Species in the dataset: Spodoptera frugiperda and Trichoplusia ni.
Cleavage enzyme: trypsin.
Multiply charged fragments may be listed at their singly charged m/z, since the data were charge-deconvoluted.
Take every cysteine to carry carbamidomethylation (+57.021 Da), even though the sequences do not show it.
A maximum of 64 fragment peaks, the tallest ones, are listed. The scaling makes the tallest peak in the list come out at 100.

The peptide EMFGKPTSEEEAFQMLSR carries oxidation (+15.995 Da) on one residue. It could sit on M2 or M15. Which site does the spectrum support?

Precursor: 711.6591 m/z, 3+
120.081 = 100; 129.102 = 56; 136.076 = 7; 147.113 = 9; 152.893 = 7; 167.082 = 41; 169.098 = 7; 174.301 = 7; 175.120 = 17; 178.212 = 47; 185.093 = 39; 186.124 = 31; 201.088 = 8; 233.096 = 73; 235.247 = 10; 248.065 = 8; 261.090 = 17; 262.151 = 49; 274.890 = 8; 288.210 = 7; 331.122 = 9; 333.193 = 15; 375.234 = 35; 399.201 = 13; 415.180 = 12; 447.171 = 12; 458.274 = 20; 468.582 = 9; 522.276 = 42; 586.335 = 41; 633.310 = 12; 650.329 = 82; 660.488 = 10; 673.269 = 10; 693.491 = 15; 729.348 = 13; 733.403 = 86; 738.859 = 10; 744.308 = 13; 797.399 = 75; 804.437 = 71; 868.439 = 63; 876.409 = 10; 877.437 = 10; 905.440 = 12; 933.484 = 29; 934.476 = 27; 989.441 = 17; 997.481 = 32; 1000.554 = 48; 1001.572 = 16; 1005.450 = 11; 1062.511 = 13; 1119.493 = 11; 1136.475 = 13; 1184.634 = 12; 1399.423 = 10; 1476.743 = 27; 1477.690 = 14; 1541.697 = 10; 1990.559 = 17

So it is M15: EMFGKPTSEEEAFQM[Oxidation]LSR. Agreement with y5 at 650.329, y6 at 797.399 and y7 at 868.439 is found for M15 but not for M2.

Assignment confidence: confident, 99%
Identified fragments:
175.120 y1
262.151 y2
375.234 y3
522.276 y4
650.329 y5
797.399 y6
399.201 y6++
868.439 y7
997.481 y8
261.090 b2
1136.475 b10
458.274 y4-CH4SO
586.335 y5-CH4SO
633.310 y5-NH3
733.403 y6-CH4SO
804.437 y7-CH4SO
933.484 y8-CH4SO
447.171 b4-H2O
989.441 b9-H2O
233.096 a2
186.124 int. GK
201.088 int. EA
333.193 int. FGK
415.180 int. PTSE
673.269 int. PTSEEE
120.081 immonium F